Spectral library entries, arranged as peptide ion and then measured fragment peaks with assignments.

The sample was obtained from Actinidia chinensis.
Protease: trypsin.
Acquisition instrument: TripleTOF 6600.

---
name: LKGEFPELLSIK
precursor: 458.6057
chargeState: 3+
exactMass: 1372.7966
mzs: [120.082,129.102,130.099,147.110,159.098,187.074,201.133,227.109,285.134,287.171,287.205,318.791,322.692,334.142,336.692,347.234,376.818,387.213,391.247,400.249,401.213,432.203,460.312,490.234,506.303,573.337,573.396,574.410,575.321,578.263,580.248,635.812,654.416,684.430,688.337,702.440,724.829,768.461,783.398,789.410,799.487,801.415,829.405,829.474,914.502,980.451,995.580,1056.311,1058.399,1096.595,1114.619,1132.656,1355.798,1373.805,1455.559]
intensities: [28,15,5,8,5,5,8,8,8,15,15,8,13,10,18,30,10,10,18,61,20,15,60,20,10,45,85,10,83,15,8,8,28,8,10,63,10,8,5,5,38,100,3,3,28,2,2,2,2,5,2,2,10,35,2]
ion: ["immonium F","y1-H2O",null,"y1",null,null,null,null,null,null,"y5²⁺",null,null,"int GEF","b6²⁺","y3",null,null,"y7-H2O²⁺","y7²⁺","b7²⁺",null,"y4",null,null,null,"y5",null,"b5",null,null,null,null,"y6-H2O",null,"y6",null,null,"b7-H2O",null,"y7","b7",null,null,"b8",null,null,null,null,"b10-H2O","b10",null,null,"p",null]
Match probability: 99%

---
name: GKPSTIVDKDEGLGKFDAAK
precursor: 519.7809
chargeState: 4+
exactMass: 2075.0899
mzs: [120.085,129.102,147.113,169.097,185.092,185.163,186.123,219.152,221.086,247.145,266.147,281.054,282.052,284.166,341.018,399.223,416.037,473.751,504.106,551.284,584.345,631.334,697.353,736.399,746.890,791.375,792.382,802.386,824.367,826.365,853.946,854.457,863.392,863.471,872.969,888.492,896.435,906.513,939.484,1035.527,1106.535,1151.549,1155.578,1155.685,1213.601,1329.666,1375.712,1459.771,1605.850,1793.934,1890.981,2076.090]
intensities: [7,80,8,9,5,5,31,7,5,7,3,19,18,3,5,6,5,6,6,7,5,9,16,7,14,8,9,3,7,6,5,6,1,1,2,2,2,5,3,2,2,2,2,1,2,2,2,1,6,8,100,48]
ion: [null,"y1-H2O","y1","b2-NH3","int PS",null,"b2",null,null,null,"b3-NH3",null,null,"b6-NH3²⁺",null,"int PSTI",null,null,null,"y5","b6","y12-NH3²⁺","y13²⁺","y7","y14²⁺",null,null,null,null,null,"y16²⁺",null,null,null,null,"y9-H2O",null,"y9",null,null,null,null,null,null,null,null,null,null,"y15","y17","y18","p"]
Match probability: 99%

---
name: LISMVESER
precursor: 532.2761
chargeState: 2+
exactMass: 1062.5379
mzs: [129.107,136.074,157.097,175.122,185.090,185.161,199.179,213.160,227.173,233.127,300.115,386.157,407.227,411.204,428.210,445.113,452.208,474.763,477.893,489.281,520.233,520.333,523.216,525.308,564.311,576.306,580.241,619.305,635.340,675.376,676.365,750.358,764.428,774.446,819.374,821.390,831.429,837.377,850.464,851.428,852.447,917.448,920.466,921.433,937.346,950.481,964.503,985.453,1045.544,1068.528,1195.630,1248.506,1377.701]
intensities: [4,7,6,6,7,19,19,10,12,4,4,6,4,6,4,4,7,4,6,6,10,6,7,6,13,28,7,9,12,19,6,13,11,6,6,12,7,100,7,68,9,3,7,3,3,9,4,3,10,3,1,1,1]
ion: [null,null,null,"y1",null,null,"a2",null,"b2",null,null,null,null,null,null,null,null,null,null,null,"y4",null,null,null,null,null,null,"y5",null,null,null,"y6",null,null,"y7-H2O",null,null,"y7",null,null,null,null,null,null,null,null,null,null,null,null,null,null,null]
Match probability: 95%

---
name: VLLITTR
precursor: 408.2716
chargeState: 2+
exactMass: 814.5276
mzs: [130.078,136.077,143.119,155.119,185.167,187.145,199.180,203.122,213.162,215.141,227.177,231.122,276.166,288.205,302.198,314.209,326.247,344.200,358.734,359.207,366.911,377.216,399.245,403.229,411.344,439.332,472.293,490.302,502.303,585.377,601.373,603.388,716.474]
intensities: [1,1,1,2,26,35,3,3,34,13,3,3,1,9,2,3,7,1,1,5,3,15,1,2,1,2,4,26,12,13,77,100,11]
ion: [null,null,null,null,"a2","int IT-CO","int LL-CO",null,"b2","int IT","int LL",null,"y2",null,"y5²⁺",null,"b3",null,null,"y3-H2O",null,"y3",null,null,null,"b4","y4-H2O","y4",null,"y5-H2O",null,"y5","y6"]
Match probability: 99%

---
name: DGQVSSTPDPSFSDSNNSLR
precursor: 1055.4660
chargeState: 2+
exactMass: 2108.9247
mzs: [175.116,186.092,232.097,273.113,283.103,288.214,301.115,353.102,372.181,375.188,375.236,400.182,424.179,436.160,437.155,440.136,469.198,487.214,574.257,612.282,621.251,622.248,639.274,640.264,657.283,675.291,690.342,718.321,805.391,869.361,870.546,875.398,887.386,892.405,905.427,919.422,1037.464,1039.492,1040.469,1046.959,1071.442,1126.520,1127.505,1200.529,1205.564,1207.542,1218.508,1223.568,1338.614,1389.653,1418.602,1431.146,1435.646,1710.747]
intensities: [2,4,2,2,4,2,24,2,4,2,3,10,3,2,2,4,3,8,3,4,3,8,7,9,13,8,4,4,3,2,2,2,4,10,2,2,2,4,2,2,4,3,2,3,3,3,3,46,2,3,4,2,100,2]
ion: ["y1",null,null,null,"b3-H2O",null,"b3",null,null,"int VSST","y3","b4",null,null,null,null,"b5-H2O","b5","b6","y11²⁺","int PSFSDS",null,null,null,"b7-H2O","b7","y6","y13²⁺","y7","b9-H2O",null,"y8-NH3","b9","y8","y17²⁺",null,null,"y9",null,"p-NH3²⁺","b11","y10",null,"b12-H2O","y11-H2O",null,"b12","y11","y12",null,"y13-NH3",null,"y13","y16"]
Match probability: 99%